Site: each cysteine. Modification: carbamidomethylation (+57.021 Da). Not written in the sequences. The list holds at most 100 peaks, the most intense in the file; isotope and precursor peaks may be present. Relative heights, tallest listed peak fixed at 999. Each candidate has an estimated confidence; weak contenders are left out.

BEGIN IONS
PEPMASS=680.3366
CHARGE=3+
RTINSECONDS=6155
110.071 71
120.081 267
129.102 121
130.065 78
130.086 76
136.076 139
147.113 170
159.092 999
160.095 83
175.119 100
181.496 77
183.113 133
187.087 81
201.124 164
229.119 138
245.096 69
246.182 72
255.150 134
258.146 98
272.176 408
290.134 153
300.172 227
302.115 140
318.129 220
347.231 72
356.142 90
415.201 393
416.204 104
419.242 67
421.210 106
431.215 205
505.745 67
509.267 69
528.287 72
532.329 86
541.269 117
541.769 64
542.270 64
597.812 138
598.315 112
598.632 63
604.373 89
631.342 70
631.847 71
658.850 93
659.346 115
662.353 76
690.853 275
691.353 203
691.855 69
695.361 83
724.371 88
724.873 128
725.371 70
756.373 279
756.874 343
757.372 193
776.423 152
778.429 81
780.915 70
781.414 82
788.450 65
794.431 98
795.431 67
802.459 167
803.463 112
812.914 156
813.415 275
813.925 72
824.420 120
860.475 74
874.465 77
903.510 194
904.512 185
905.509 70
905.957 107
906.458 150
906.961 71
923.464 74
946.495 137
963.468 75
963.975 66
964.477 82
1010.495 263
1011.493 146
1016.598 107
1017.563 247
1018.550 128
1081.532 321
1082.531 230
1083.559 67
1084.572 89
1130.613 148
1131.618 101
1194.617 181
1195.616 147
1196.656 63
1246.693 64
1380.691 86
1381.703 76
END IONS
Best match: LDWLMWLASM(ox)GDKETVK (firm, 99%)
Monoisotopic mass: 2037.9904 Da
Error: -1.2 ppm
Backbone bonds with an ion: 14 of 16
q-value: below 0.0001
Taxon: Toxoplasma gondii
Stretches of unproven order: G11-D12, K13-E14
Matched peaks:
y1: 147.11
y2: 246.18
y3: 347.23
y5: 604.37
y7: 776.42
y8: 923.46
y9: 1010.50
y9^2: 505.75
y10: 1081.53
y10^2: 541.27
y11: 1194.62
y11^2: 597.81
y12: 1380.69
y12^2: 690.85
y13^2: 756.37
y14^2: 812.91
y15^2: 905.96
y16^2: 963.47
b2: 229.12
b3: 415.20
b4: 528.29
y1-18: 129.10
y1-17: 130.09
y9-64: 946.50
y10-64^2: 509.27
y11-64: 1130.61
y12-64^2: 658.85
y13-64^2: 724.37
y14-64^2: 780.92
a2: 201.12
int(WLM): 431.22
immonium W: 159.09
immonium W isotope: 160.10
b3 isotope: 416.20
y10^2 isotope: 541.77
y10^2 2nd isotope: 542.27
y11^2 isotope: 598.32
y12-64^2 isotope: 659.35
y12^2 isotope: 691.35
y12^2 2nd isotope: 691.86
y13-64^2 isotope: 724.87
y13-64^2 2nd isotope: 725.37
y13^2 isotope: 756.87
y13^2 2nd isotope: 757.37
y14-64^2 isotope: 781.41
y14^2 isotope: 813.42
y15^2 isotope: 906.46
y15^2 2nd isotope: 906.96
y16^2 isotope: 963.98
y16^2 2nd isotope: 964.48
y9 isotope: 1011.49
y10 isotope: 1082.53
y11-64 isotope: 1131.62
y11 isotope: 1195.62
y12 isotope: 1381.70

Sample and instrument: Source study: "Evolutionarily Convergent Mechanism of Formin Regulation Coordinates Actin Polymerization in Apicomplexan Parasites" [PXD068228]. The analysed material came from Toxoplasma gondii ME49. Recorded for this sample: strain: ME49; extract: in-gel tryptic digest. Digestion protease: trypsin. Spectra were acquired on Orbitrap Eclipse.